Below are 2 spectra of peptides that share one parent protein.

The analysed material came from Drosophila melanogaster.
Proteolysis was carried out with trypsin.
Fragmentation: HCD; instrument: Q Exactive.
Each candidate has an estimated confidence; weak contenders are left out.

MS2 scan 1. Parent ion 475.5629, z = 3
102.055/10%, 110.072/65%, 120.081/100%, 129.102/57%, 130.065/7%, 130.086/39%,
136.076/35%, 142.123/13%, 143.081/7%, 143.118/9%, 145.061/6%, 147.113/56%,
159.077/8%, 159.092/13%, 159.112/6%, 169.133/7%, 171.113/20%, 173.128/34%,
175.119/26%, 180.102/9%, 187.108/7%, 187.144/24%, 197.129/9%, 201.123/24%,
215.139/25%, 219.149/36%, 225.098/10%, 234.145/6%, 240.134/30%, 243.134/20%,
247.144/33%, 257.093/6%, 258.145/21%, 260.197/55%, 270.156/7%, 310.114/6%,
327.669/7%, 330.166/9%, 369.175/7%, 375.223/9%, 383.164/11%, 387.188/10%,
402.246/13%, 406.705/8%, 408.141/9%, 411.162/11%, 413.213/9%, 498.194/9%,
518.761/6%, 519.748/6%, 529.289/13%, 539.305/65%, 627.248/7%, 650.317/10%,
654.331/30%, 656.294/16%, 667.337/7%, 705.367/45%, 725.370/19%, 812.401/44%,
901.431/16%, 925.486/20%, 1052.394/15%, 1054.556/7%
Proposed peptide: ITGDHSFYEDLK
Estimated confidence: near certain, 99%
Matched peaks: 102.055: imm E, 110.072: imm H, 120.081: imm F, 129.102: y1-H2O, 130.086: y1-NH3, 136.076: imm Y, 147.113: y1, 187.144: a2, 197.129: b2-H2O, 215.139: b2, 260.197: y2, 310.114: GDH internal, 369.175: b4-H2O, 375.223: y3, 387.188: b4, 408.141: YED internal, 411.162: TGDH internal, 519.748: y8^2, 656.294: y11^2, 901.431: y7

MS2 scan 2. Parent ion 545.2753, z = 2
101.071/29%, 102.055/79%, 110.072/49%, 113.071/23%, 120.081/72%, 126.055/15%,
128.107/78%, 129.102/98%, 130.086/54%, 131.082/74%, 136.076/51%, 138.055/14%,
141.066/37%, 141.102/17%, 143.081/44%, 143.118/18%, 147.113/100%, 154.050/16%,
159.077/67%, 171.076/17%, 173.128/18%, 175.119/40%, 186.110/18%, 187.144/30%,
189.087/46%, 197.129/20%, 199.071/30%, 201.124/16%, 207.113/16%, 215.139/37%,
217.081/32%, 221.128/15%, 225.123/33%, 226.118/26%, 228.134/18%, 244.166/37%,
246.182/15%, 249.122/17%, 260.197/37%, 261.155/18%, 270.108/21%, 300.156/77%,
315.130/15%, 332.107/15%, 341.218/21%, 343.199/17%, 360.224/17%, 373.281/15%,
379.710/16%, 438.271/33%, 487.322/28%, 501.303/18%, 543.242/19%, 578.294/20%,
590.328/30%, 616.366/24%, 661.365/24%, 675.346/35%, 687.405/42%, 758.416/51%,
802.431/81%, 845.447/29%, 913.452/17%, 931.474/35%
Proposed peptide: ASEDAENLLK
Estimated confidence: near certain, 99%
Matched peaks: 102.055: imm E, 129.102: y1-H2O, 130.086: y1-NH3, 131.082: a2, 141.066: b2-H2O, 147.113: y1, 159.077: b2, 260.197: y2, 270.108: b3-H2O, 315.130: AEN internal, 332.107: SED internal, 341.218: NLL internal, 373.281: y3, 487.322: y4, 616.366: y5, 687.405: y6, 802.431: y7, 931.474: y8

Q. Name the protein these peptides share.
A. LD38375p (Dmel\CG7728, Q9VVC9).

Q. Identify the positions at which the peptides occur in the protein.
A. ASEDAENLLK (621-630), ITGDHSFYEDLK (726-737).

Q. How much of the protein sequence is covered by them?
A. Out of 1159 residues, 22; that is 2%.